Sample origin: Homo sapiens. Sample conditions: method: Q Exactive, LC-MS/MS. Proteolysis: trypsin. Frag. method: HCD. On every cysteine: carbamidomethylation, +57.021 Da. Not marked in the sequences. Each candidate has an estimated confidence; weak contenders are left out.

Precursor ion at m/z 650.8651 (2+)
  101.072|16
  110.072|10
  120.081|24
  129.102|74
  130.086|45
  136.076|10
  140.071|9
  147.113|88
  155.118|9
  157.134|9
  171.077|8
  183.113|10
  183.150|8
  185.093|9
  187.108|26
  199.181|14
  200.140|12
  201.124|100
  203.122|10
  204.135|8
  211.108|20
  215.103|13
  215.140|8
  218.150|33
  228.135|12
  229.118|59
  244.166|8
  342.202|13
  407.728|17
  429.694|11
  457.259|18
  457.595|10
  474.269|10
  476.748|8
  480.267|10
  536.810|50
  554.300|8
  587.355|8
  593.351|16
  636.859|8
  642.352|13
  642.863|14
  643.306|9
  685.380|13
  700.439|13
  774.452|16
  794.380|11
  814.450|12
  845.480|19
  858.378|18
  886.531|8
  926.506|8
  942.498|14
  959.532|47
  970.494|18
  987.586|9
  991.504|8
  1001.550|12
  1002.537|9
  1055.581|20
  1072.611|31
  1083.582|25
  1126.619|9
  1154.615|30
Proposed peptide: DIINAARESLAK - 0.99
PTMs: none
Elemental formula: C55H97N17O19
Precursor error: +0.8 ppm
Bonds covered: 8 of 11
Organism: Homo sapiens
Order not shown by the fragments: A6-S9
Fragment ions:
  101.072|16 = ?
  110.072|10 = ?
  120.081|24 = ?
  129.102|74 = y1-H2O
  130.086|45 = y1-NH3
  136.076|10 = ?
  140.071|9 = ?
  147.113|88 = y1
  155.118|9 = ?
  157.134|9 = ?
  171.077|8 = ?
  183.113|10 = ?
  183.150|8 = ?
  185.093|9 = ?
  187.108|26 = ?
  199.181|14 = ?
  200.140|12 = y2-H2O
  201.124|100 = a2
  203.122|10 = ?
  204.135|8 = ?
  211.108|20 = b2-H2O
  215.103|13 = ?
  215.140|8 = ?
  218.150|33 = y2
  228.135|12 = int. IN
  229.118|59 = b2
  244.166|8 = ?
  342.202|13 = b3
  407.728|17 = ?
  429.694|11 = ?
  457.259|18 = ?
  457.595|10 = ?
  474.269|10 = ?
  476.748|8 = b9-H2O 2+
  480.267|10 = y9 2+
  536.810|50 = y10 2+
  554.300|8 = ?
  587.355|8 = ?
  593.351|16 = y11 2+
  636.859|8 = ?
  642.352|13 = precursor-NH3 2+
  642.863|14 = ?
  643.306|9 = ?
  685.380|13 = ?
  700.439|13 = ?
  774.452|16 = y7
  794.380|11 = ?
  814.450|12 = ?
  845.480|19 = y8
  858.378|18 = ?
  886.531|8 = ?
  926.506|8 = ?
  942.498|14 = y9-NH3
  959.532|47 = y9
  970.494|18 = b9
  987.586|9 = ?
  991.504|8 = ?
  1001.550|12 = ?
  1002.537|9 = ?
  1055.581|20 = y10-NH3
  1072.611|31 = y10
  1083.582|25 = b10
  1126.619|9 = a11
  1154.615|30 = b11